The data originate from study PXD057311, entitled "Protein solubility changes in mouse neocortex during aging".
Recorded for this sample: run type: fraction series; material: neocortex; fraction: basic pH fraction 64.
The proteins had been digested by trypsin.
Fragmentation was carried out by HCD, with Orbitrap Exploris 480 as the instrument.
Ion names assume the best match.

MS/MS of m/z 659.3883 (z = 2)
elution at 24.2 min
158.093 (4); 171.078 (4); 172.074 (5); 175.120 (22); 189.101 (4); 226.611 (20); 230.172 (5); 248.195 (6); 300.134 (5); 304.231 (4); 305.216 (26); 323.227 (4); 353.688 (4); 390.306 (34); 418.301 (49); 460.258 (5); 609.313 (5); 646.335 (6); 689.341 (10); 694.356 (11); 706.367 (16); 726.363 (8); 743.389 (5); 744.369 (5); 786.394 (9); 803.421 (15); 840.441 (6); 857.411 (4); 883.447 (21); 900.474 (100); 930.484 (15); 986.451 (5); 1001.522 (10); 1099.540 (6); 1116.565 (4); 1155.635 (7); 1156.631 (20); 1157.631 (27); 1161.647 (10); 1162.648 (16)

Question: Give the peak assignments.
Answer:
ion	m/z
y1	175.120
y5	609.313
y6	706.367
y6++	353.688
y7	803.421
y8	900.474
b1	418.301
y1-NH3	158.093
y6-NH3	689.341
y7-NH3	786.394
y8-NH3	883.447
a1	390.306
int(PPPPA)	460.258
tag ion	305.216

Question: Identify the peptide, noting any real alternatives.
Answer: [TMTpro]-IPPPPAHER, 0.99

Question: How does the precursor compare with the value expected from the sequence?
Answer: The deviation from the calculated m/z of 659.3836 is +7.2 ppm.

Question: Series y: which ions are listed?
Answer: y1, y5, y6, y7 and y8.

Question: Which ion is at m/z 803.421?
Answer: mz=803.421; ion=y7; description=the last 7 residues (PPPAHER), charge 1+